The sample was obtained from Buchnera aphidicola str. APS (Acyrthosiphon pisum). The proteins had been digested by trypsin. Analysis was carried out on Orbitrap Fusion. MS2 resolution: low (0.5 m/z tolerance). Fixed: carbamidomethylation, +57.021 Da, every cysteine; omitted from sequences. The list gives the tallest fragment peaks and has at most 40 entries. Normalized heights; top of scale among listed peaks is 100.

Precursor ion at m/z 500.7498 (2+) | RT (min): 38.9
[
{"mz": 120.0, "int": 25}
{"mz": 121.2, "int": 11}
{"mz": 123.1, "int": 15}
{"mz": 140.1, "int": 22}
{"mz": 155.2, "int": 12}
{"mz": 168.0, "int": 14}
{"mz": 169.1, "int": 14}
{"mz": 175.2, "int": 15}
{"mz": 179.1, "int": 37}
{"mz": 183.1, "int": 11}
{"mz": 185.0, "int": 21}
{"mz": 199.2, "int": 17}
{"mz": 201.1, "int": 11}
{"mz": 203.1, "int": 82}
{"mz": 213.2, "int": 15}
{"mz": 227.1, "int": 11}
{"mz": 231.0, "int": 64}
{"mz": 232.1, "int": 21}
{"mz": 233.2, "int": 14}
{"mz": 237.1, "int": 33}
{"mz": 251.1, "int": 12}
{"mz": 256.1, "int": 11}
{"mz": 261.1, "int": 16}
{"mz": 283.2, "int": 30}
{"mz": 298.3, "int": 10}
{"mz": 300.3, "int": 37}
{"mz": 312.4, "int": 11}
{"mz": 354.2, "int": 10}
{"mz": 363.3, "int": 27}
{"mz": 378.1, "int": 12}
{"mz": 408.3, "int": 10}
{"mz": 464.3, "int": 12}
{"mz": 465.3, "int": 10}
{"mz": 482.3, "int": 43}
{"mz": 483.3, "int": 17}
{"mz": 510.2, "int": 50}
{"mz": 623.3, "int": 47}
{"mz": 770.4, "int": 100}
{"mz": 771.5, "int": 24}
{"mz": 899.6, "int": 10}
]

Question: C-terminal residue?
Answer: R = arginine.

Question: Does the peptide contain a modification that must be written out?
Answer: The answer is no.

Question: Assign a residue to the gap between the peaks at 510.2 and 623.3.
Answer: With a residue mass of 113.1, leucine or isoleucine (L/I) matches the gap of 113.1.

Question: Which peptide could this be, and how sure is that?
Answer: TEFLFMGR
Reliability: 99%

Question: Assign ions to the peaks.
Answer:
- y1, 175.2
- y3, 363.3
- y4, 510.2
- y5, 623.3
- y5^2, 312.4
- y6, 770.4
- y7, 899.6
- b2, 231.0
- b3, 378.1
- b2-H2O, 213.2
- a2, 203.1
- imm. F, 120.0
- y6 iso1, 771.5